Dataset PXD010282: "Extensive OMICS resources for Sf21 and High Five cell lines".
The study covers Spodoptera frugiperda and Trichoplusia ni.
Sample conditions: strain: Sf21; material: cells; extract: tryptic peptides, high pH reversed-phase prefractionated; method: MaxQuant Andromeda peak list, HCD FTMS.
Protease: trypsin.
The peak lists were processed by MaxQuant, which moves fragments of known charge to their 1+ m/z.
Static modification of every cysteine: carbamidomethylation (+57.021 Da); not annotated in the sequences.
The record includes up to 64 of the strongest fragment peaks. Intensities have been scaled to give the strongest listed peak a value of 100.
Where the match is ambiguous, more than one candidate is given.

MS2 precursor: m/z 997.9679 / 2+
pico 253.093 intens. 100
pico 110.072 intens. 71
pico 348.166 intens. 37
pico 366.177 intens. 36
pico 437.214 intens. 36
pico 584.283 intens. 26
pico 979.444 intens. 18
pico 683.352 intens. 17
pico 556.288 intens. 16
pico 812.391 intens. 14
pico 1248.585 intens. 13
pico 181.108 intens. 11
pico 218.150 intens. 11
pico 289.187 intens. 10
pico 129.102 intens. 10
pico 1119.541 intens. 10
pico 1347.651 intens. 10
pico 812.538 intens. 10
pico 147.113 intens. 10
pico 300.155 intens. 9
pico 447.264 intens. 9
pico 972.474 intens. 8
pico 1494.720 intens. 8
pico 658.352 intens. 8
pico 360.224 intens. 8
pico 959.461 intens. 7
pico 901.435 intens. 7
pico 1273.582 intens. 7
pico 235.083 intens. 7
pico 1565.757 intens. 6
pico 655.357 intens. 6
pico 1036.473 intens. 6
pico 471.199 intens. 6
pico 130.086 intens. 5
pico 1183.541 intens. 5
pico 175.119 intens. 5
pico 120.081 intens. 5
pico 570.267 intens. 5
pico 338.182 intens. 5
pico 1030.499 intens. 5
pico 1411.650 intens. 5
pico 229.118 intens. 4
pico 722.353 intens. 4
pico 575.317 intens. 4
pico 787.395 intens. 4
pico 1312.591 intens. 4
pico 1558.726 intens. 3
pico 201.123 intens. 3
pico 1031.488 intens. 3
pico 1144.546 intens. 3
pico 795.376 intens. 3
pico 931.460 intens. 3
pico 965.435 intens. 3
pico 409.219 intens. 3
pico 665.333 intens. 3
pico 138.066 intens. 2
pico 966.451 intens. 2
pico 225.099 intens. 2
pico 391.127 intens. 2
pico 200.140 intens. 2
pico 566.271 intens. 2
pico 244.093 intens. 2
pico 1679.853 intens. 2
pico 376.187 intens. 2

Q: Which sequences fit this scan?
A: HDIAFVEFANEM(ox)QSAAAK
Reliability: 99%

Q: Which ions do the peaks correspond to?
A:
- b2, 253.09
- Imm-H, 110.07
- b3-H2O, 348.17
- b3, 366.18
- b4, 437.21
- b5, 584.28
- b6, 683.35
- a5, 556.29
- b7, 812.39
- y12-CH4SO, 1248.59
- y2, 218.15
- y3, 289.19
- y1-H2O, 129.10
- y11-CH4SO, 1119.54
- y13-CH4SO, 1347.65
- y1, 147.11
- int(DIA), 300.16
- y10-CH4SO, 972.47
- y14-CH4SO, 1494.72
- y7-CH4SO, 658.35
- y4, 360.22
- b8, 959.46
- y9-CH4SO, 901.44
- b11, 1273.58
- b2-H2O, 235.08
- y15-CH4SO, 1565.76
- a6, 655.36
- y10, 1036.47
- y1-NH3, 130.09
- y11, 1183.54
- Imm-F, 120.08
- a3, 338.18
- b9, 1030.50
- y13, 1411.65
- int(DI), 229.12
- y7, 722.35
- y6, 575.32
- y8-CH4SO, 787.40
- y12, 1312.59
- y14, 1558.73
- y2-NH3, 201.12
- b10, 1144.55
- y9, 965.44
- a4, 409.22
- a2, 225.10
- int(NEM(ox)), 391.13
- y2-H2O, 200.14
- b5-H2O, 566.27
- int(NE), 244.09
- int(FVE), 376.19

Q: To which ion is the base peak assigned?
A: Peak m/z 253.093 -> b2: the first 2 residues (HD), charge 1+.